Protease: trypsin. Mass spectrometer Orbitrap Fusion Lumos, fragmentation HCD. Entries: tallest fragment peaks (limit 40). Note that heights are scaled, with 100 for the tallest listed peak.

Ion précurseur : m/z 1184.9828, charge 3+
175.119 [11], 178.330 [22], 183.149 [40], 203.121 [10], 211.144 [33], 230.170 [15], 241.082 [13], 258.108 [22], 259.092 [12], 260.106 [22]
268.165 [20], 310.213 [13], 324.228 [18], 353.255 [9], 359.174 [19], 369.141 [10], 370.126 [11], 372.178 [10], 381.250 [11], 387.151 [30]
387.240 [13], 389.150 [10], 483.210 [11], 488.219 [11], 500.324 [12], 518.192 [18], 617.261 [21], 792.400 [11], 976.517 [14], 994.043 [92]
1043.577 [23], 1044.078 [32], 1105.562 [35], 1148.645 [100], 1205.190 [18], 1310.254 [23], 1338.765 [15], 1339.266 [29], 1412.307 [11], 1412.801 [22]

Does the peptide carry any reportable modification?
Reportable modification: yes; a TMT 6/10/11-plex tag on K17.

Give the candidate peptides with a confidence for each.
VMQEEIFGPILPIVPVK(tmt)NVDEAINFINER (prob. 0.99)

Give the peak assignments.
{"y18^2": 1148.645, "y15^2": 994.043, "internal PI-CO": 183.149, "y9": 1105.562, "internal PI": 211.144, "y16^2 iso1": 1044.078, "internal QEE": 387.151, "y22^2 iso1": 1339.266, "y21^2": 1310.254, "y16^2": 1043.577, "y23^2 iso1": 1412.801, "internal MQ": 260.106, "internal QE": 258.108, "b5": 617.261, "internal GPI": 268.165, "b3": 359.174, "internal MQEE": 518.192, "y19^2": 1205.190, "internal PIL": 324.228, "tag ion": 230.170, "y22^2": 1338.765, "y8": 976.517, "internal EE-H2O": 241.082, "internal PIV": 310.213, "internal EE": 259.092, "b4": 488.219, "y6": 792.400, "y1": 175.119, "y23^2": 1412.307, "internal GPIL": 381.250, "a2": 203.121, "internal MQE": 389.150, "internal EEI": 372.178, "internal QEE-H2O": 369.141}

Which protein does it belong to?
Aldehyde dehydrogenase family 3 member A2 (ALDH3A2, P51648), residues 327 to 355.

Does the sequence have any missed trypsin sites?
Missed after K17; count 1.

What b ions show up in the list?
b3, b4 and b5.